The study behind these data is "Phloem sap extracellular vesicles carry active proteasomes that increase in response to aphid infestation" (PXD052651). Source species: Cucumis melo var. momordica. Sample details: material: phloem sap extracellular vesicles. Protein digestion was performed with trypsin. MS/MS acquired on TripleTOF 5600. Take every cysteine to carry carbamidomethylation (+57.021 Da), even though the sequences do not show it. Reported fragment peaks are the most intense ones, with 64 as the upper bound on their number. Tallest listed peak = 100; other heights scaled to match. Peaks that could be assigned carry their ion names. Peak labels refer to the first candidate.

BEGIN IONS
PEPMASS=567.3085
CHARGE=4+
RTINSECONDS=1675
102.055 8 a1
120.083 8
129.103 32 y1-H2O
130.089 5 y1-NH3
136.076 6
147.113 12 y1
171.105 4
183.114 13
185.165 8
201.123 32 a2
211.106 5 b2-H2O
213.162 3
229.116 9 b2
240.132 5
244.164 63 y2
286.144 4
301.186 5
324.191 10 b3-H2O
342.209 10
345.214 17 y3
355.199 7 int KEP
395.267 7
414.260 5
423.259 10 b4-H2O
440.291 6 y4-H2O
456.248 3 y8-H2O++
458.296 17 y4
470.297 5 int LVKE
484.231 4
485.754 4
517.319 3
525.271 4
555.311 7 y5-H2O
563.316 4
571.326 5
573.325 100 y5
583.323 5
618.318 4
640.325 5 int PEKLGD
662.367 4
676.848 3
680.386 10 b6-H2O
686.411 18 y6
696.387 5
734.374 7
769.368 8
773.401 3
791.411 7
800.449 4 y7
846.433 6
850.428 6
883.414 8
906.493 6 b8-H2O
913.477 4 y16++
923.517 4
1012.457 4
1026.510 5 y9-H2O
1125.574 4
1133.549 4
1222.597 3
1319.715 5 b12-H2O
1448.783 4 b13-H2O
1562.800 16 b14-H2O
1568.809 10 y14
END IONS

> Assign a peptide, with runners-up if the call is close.
EVLVKEPEKLGDENIDITPK (confidence 0.99)

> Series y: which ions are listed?
y1, y2, y3, y4, y5, y6, y7, y14 and y16.

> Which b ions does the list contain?
b2.

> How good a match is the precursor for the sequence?
Theory gives m/z 567.3099; the error is then -2.4 ppm.

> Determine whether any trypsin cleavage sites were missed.
Total missed: 2 (after K5 and K9).